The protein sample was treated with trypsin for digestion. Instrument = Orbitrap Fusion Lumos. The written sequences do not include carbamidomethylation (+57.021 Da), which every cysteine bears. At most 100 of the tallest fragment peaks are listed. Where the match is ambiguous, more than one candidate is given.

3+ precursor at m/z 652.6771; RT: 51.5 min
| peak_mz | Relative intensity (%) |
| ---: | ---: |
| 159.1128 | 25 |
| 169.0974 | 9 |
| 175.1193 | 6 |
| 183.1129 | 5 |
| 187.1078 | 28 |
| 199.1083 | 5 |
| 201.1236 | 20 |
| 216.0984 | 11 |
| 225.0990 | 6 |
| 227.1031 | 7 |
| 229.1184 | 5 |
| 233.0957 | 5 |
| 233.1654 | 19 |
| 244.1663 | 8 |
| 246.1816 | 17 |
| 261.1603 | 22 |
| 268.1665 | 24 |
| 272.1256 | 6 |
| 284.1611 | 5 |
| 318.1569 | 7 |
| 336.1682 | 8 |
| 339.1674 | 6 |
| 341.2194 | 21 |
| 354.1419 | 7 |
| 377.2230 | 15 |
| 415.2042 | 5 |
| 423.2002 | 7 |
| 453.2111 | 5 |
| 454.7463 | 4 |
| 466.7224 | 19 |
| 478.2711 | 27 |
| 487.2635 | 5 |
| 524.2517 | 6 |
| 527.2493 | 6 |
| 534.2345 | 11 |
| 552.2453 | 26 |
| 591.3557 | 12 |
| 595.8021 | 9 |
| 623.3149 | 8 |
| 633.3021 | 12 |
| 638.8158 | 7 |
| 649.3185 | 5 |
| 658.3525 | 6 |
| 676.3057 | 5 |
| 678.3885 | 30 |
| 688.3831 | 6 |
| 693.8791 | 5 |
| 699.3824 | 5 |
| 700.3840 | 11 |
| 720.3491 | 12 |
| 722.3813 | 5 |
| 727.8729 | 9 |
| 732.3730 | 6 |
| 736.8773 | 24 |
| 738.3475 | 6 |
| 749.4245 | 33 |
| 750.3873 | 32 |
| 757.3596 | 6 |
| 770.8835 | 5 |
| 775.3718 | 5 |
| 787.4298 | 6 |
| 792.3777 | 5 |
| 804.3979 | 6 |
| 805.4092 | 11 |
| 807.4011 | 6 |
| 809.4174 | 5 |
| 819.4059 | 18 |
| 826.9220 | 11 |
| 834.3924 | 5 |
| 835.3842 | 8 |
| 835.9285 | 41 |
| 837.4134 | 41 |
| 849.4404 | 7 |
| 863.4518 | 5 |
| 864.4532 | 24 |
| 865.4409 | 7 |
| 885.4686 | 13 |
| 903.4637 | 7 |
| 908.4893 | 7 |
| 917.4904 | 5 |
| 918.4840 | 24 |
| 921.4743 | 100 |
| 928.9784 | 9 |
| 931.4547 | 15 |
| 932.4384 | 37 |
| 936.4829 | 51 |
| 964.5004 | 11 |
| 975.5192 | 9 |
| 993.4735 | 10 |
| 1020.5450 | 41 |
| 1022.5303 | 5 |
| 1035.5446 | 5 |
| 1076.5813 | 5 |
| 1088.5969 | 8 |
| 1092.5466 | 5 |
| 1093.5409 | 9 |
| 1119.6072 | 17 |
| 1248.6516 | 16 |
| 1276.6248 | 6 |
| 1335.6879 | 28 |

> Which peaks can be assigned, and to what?
ion	m/z
a2	159.11
b2-H2O	169.10
int(SL-H2O)	183.11
b2	187.11
int(PT)	199.11
int(SL)	201.12
int(HS)	225.10
int(EV)	229.12
int(TM)	233.10
y2	246.18
b3-H2O	268.17
int(VGD)	272.13
int(SVP)	284.16
int(PTH-H2O)	318.16
int(PTH)	336.17
int(HSE)	354.14
y3	377.22
int(PTHS)	423.20
int(HSEV)	453.21
y4	478.27
int(PTHSE)	552.25
y5	591.36
y6	678.39
y14-H2O 2+	727.87
y14 2+	736.88
y7	749.42
a8	809.42
b8-H2O	819.41
y16-H2O 2+	826.92
y16 2+	835.93
b8	837.41
y8	864.45
y17 2+	885.47
y9-H2O	903.46
a9	908.49
y9	921.47
y18 2+	928.98
b9	936.48
y10	1020.55
b10	1035.54
y11	1119.61
y12	1248.65
y13	1335.69

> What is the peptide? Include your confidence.
VSVPTHSEVVGDASLTMVK
Confidence: 99%

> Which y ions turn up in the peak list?
y2, y3, y4, y5, y6, y7, y8, y9, y10, y11, y12, y13, y14, y16, y17 and y18.

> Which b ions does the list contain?
b2, b8, b9 and b10.

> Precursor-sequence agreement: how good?
The calculated m/z equals 652.6751; accordingly, the error equals +3.1 ppm.

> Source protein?
Versican core protein (VCAN, A0A6J2E7F5), residues 101 to 119.